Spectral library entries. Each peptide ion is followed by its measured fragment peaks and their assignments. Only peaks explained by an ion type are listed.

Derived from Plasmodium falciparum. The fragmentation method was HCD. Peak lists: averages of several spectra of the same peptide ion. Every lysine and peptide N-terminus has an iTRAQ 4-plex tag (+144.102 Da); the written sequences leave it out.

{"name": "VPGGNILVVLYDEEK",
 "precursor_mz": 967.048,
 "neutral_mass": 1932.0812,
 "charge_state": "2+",
 "peaks": [[136.076, 60, "imm Y"], [145.109, 100, "cleaved tag"], [212.104, 36, "internal PGG"], [216.183, 39, "a1"], [244.178, 38, "b1"], [291.216, 96, "y1"], [326.148, 39, "internal PGGN"], [420.259, 29, "y2"], [439.232, 36, "internal PGGNI"], [531.293, 14, "y3-H2O"], [549.302, 41, "y3"], [552.315, 25, "internal PGGNIL"], [569.319, 22, "b5"], [664.333, 27, "y4"], [682.407, 16, "b6"], [795.489, 15, "b7"], [827.393, 41, "y5"], [894.557, 12, "b8"], [940.480, 44, "y6"], [1039.549, 41, "y7"], [1138.616, 36, "y8"], [1251.705, 21, "y9"], [1689.924, 17, "y14"]]}
Confidence: confident

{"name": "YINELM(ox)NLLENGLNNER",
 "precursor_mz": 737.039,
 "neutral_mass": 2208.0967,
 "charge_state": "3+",
 "peaks": [[136.076, 7, "imm Y"], [145.109, 12, "cleaved tag"], [158.093, 5, "y1-NH3"], [172.073, 8, "internal NG"], [175.120, 30, "y1"], [200.140, 12, "internal IN-CO"], [215.140, 6, "internal EL-CO"], [226.083, 8, "internal NE-H2O"], [228.135, 10, "internal IN"], [229.094, 5, "internal NN"], [243.135, 5, "internal EL"], [244.094, 7, "internal NE"], [262.087, 19, "internal M(ox)N"], [280.179, 5, "a1"], [285.157, 7, "internal NGL"], [304.163, 8, "y2"], [308.174, 24, "b1"], [357.179, 6, "internal INE"], [375.172, 6, "internal LM(ox)N"], [401.180, 7, "y3-NH3"], [418.207, 8, "y3"], [421.259, 18, "b2"], [515.224, 10, "y4-NH3"], [532.251, 18, "y4"], [535.303, 31, "b3"], [636.352, 11, "a4"], [645.336, 7, "y5"], [664.347, 100, "b4"], [702.357, 22, "y6"], [749.436, 5, "a5"], [759.421, 5, "b5-H2O"], [777.431, 47, "b5"], [799.375, 8, "y7-NH3"], [816.401, 32, "y7"], [860.469, 5, "b6-CH4SO"], [924.467, 14, "b6"], [927.434, 8, "y8-H2O"], [928.420, 11, "y8-NH3"], [945.444, 34, "y8"], [974.512, 5, "b7-CH4SO"], [1038.511, 14, "b7"], [1041.503, 6, "y9-NH3"], [1058.529, 27, "y9"]]}
Confidence: confident